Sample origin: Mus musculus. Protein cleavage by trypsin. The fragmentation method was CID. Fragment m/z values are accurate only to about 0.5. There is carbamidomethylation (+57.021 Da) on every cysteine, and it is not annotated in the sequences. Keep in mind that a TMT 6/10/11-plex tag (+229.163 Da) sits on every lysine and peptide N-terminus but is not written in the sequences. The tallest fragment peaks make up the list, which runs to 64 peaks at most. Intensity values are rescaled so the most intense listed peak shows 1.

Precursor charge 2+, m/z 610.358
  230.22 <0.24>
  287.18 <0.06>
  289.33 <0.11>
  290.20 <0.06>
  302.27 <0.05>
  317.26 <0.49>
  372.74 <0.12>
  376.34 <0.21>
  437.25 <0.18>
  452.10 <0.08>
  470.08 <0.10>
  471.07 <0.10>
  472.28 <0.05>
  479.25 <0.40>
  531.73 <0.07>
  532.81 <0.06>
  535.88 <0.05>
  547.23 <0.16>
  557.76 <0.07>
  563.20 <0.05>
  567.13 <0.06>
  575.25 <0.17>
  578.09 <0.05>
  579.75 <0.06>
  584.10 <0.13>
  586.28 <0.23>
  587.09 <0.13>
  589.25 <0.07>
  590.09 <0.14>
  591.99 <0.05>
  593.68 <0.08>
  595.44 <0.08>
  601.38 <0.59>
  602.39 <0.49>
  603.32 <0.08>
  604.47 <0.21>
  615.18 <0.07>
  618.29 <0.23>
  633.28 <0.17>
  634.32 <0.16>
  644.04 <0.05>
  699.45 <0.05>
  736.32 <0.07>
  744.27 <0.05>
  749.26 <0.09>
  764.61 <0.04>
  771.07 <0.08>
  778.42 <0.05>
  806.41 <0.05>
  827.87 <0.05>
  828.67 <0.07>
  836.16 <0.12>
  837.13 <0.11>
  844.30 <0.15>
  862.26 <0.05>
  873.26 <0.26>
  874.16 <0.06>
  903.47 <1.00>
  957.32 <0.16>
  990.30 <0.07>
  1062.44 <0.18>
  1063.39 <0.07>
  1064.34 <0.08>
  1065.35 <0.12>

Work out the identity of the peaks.
y6 (903.47), prec-H2O++ (601.38), b1 (317.26), b4 (618.29), y1 (376.34), b6 (844.30), a1 (289.33), b3 (471.07), y4 (749.26), y5 (806.41)

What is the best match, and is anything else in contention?
SPGFPEK [good]

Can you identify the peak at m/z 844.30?
It is b6 at m/z 844.30: the first 6 residues (SPGFPE), charge 1+.

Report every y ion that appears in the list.
y1, y4, y5 and y6.

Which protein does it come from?
Neuropilin-1 (Nrp1, P97333), residues 160 to 166; number of other genes with the same peptide: 2.